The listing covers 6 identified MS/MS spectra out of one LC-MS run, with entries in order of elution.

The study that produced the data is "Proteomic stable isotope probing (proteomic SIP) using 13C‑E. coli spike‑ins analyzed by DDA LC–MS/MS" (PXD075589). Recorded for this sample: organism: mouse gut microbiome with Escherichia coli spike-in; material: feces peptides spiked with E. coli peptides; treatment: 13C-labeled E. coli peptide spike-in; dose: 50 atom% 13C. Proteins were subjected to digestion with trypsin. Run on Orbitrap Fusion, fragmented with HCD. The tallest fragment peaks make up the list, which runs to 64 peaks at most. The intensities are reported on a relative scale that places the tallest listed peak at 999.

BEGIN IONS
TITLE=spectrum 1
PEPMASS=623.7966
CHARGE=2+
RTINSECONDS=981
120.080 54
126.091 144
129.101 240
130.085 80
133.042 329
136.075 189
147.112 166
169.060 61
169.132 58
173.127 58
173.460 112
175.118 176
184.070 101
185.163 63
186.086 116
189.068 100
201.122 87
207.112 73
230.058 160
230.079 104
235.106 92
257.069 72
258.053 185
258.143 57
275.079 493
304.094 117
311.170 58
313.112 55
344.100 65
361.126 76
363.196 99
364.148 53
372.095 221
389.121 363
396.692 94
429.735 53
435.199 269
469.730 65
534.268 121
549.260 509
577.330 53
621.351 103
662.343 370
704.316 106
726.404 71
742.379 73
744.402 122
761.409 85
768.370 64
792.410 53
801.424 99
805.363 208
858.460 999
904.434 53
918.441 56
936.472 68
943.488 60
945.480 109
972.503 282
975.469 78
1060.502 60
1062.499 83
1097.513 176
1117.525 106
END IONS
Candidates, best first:
1) C(cam)NNPVLGETSR (99%)
Peak annotations: a1 (133.042), y1 (175.118), b2-H2O (257.069), b2-NH3 (258.053), b2 (275.079), int. NPV (311.170), a3 (361.126), y3 (363.196), b3-NH3 (372.095), b3 (389.121), y8++ (429.735), y5 (549.260), y6 (662.343), y7 (761.409), y8 (858.460), y9 (972.503)

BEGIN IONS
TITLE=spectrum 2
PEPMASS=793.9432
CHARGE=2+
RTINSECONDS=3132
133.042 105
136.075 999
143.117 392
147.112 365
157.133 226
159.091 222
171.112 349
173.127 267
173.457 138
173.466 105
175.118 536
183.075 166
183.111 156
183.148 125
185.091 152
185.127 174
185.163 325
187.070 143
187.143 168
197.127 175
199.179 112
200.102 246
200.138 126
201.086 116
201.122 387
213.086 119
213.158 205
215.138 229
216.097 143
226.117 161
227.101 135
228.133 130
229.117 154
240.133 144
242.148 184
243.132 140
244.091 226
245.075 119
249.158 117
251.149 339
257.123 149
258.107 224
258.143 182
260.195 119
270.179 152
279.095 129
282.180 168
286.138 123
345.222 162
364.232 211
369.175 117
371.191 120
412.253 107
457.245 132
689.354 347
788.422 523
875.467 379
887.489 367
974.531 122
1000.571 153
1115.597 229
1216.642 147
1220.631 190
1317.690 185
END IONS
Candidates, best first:
1) GLVTTDLVVTQDAVR (99%)
Peak annotations: a2 (143.117), b2 (171.112), y1 (175.118), b3 (270.179), int. DAV (286.138), y3 (345.222), y6 (689.354), y7 (788.422), y8 (887.489), y9 (1000.571), y10 (1115.597), y11 (1216.642), y12 (1317.690)

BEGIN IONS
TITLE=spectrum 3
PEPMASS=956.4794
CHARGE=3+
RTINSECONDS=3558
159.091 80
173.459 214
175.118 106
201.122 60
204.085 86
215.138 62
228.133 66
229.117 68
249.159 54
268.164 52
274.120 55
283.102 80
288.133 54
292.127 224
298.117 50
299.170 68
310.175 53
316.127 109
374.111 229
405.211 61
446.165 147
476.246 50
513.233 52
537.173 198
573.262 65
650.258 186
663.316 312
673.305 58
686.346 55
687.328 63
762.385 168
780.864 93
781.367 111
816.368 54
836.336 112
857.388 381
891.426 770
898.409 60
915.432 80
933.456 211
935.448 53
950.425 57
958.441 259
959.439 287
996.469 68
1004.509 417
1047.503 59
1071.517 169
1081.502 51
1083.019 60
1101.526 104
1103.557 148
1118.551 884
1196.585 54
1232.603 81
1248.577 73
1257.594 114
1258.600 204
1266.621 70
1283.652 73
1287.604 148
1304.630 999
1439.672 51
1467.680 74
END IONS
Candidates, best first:
1) GAYLANLAFTQIHPTC(cam)IPVHGEDQSK (90%)
Peak annotations: b3-H2O (274.120), b3 (292.127), b4 (405.211), b5 (476.246), b6-NH3 (573.262), b7-NH3 (686.346), y9 (996.469), b10-H2O (1004.509), y18++ (1047.503), y19++ (1083.019), y21++ (1196.585), y13 (1467.680)

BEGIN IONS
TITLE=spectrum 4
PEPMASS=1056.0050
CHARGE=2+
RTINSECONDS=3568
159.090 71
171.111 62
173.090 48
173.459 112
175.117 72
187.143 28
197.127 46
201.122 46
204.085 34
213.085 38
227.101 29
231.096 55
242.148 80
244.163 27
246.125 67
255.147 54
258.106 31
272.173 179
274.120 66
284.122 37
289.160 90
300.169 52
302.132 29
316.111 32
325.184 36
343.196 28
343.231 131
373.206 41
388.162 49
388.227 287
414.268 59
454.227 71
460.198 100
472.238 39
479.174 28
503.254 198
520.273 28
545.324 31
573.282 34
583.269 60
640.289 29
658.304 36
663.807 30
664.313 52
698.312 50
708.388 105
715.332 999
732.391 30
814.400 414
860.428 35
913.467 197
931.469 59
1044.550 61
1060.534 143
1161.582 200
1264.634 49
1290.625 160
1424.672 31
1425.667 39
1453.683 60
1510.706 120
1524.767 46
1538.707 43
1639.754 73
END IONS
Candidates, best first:
1) WIC(cam)LNC(cam)GYIAESETAPVK (99%)
Peak annotations: immonium W (159.090), a2 (272.173), b2 (300.169), y3 (343.231), y4 (414.268), b3 (460.198), b4 (573.282), y8 (860.428), y9 (931.469), y10 (1044.550), y12 (1264.634), y13 (1424.672), y13 iso1 (1425.667), y14 (1538.707)

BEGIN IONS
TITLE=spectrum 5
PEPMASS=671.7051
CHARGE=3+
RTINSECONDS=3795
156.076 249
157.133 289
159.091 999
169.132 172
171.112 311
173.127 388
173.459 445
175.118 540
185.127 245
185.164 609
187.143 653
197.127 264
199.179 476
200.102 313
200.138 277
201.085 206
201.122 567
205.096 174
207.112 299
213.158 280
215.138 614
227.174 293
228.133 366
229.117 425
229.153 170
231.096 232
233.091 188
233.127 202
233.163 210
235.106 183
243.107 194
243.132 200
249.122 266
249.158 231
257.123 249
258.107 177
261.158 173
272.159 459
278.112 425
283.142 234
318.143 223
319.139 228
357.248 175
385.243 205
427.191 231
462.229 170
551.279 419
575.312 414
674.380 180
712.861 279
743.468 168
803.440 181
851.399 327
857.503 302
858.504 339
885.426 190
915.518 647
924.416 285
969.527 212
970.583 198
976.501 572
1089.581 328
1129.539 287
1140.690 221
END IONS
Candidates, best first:
1) TLGLPSNQIIGSGTVLDTAR (90%)
Peak annotations: y1 (175.118), a2 (187.143), b2-H2O (197.127), b2 (215.138), b3 (272.159), a4 (357.248), b4 (385.243), int. PSNQ (427.191), y4 (462.229), y5 (575.312), y6 (674.380), y10 (976.501), y11 (1089.581)

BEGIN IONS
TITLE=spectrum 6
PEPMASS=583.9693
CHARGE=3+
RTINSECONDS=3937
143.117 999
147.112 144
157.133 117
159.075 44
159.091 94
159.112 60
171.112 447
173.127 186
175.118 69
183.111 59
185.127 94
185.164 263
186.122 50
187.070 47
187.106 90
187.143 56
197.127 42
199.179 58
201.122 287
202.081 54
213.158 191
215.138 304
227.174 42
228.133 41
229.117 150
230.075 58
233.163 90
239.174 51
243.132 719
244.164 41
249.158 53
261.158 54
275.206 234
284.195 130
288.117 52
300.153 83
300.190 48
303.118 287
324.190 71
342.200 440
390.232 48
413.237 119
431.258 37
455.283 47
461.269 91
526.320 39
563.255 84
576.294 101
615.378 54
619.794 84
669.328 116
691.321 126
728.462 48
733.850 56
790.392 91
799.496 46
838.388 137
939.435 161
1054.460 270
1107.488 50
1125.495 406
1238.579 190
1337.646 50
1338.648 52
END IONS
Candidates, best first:
1) AVLEVLADTFDDADKK (99%)
Peak annotations: a2 (143.117), y1 (147.112), int. LA-CO (157.133), int. AD-CO (159.075), b2 (171.112), int. LA (185.127), int. VL-CO (185.164), int. AD (187.070), y3-NH3++ (187.106), int. EV-CO (201.122), int. VL (213.158), int. LE-CO (215.138), int. EV (229.117), int. LE (243.132), y2 (275.206), b3 (284.195), int. ADT (288.117), int. LAD (300.153), int. VLE-H2O (324.190), int. VLE (342.200), y3 (390.232), b4 (413.237), int. LEVL (455.283), y4 (461.269), y10++ (563.255), y5 (576.294), y11++ (619.794), y12++ (669.328), y6 (691.321), y13++ (733.850), y14++ (790.392), y7 (838.388), y8 (939.435), y9 (1054.460), y10-H2O (1107.488), y10 (1125.495), y11 (1238.579), y12 (1337.646), y12 iso1 (1338.648)